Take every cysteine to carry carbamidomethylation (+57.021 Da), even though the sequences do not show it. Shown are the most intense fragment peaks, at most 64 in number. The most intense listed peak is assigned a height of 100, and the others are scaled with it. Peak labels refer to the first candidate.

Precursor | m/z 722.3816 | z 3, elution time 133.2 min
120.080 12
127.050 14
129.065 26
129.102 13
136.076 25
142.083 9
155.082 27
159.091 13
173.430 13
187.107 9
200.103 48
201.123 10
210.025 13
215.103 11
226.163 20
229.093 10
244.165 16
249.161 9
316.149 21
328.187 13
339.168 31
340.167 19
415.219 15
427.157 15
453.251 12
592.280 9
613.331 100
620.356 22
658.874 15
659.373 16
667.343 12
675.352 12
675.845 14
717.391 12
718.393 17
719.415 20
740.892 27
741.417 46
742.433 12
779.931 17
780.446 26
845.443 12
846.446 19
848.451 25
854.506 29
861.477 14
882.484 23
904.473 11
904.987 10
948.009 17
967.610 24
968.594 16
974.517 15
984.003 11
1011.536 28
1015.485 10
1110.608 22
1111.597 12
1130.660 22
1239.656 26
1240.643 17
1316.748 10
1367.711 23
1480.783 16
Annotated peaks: 226.163 -> y(2); 620.356 -> y(5); 719.415 -> y(6); 882.484 -> y(7); 1011.536 -> y(8); 1110.608 -> y(9); 1239.656 -> y(10); 1367.711 -> y(11); 1480.783 -> y(12); 740.892 -> y(12)++; 904.473 -> y(15)++; 948.009 -> y(16)++; 129.065 -> b(2); 200.103 -> b(3); 675.352 -> y(11)-H2O++; 675.845 -> y(11)-NH3++; 974.517 -> y(17)-H2O++; 340.167 -> b(5)-H2O; 453.251 -> b(6)-H2O; 667.343 -> b(8)-H2O; 316.149 -> int. SLD; 328.187 -> int. LDV; 415.219 -> int. SLDV; 136.076 -> immonium Y
Candidate: AGAASLDVIQEVEYVK[Label:13C(6)15N(2)]EEAK[Label:13C(6)15N(2)] (high, 99%)
Calculated monoisotopic mass: 2164.1234 Da
Precursor error: -0.2 ppm
Share of listed intensity explained: 40%
Cleavages seen: 13 of 19
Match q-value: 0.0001
Taxon: Homo sapiens
Observed mass: 2164.123 Da

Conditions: The sample derives from Homo sapiens. The study captures proteins bound to CGG repeat RNA inside cells to find regulators of repeat-associated non-AUG (RAN) translation in FXTAS. HEK293T cells were SILAC-labelled, with light cells expressing a PP7-tagged AUG-nLuc control RNA, medium cells a CGG100 repeat RNA and heavy cells a GGGGCC70 repeat RNA. Tagged RNAs were pulled down via FLAG-tagged PP7 coat protein under basal conditions or after thapsigargin-induced stress, in two independent experiments. Sample details: strain: HEK293T; material: cells; extract: FLAG pull-down of PP7-tagged RNA. Protease for the digest: trypsin. Mass spectrometer Orbitrap Fusion, fragmentation HCD.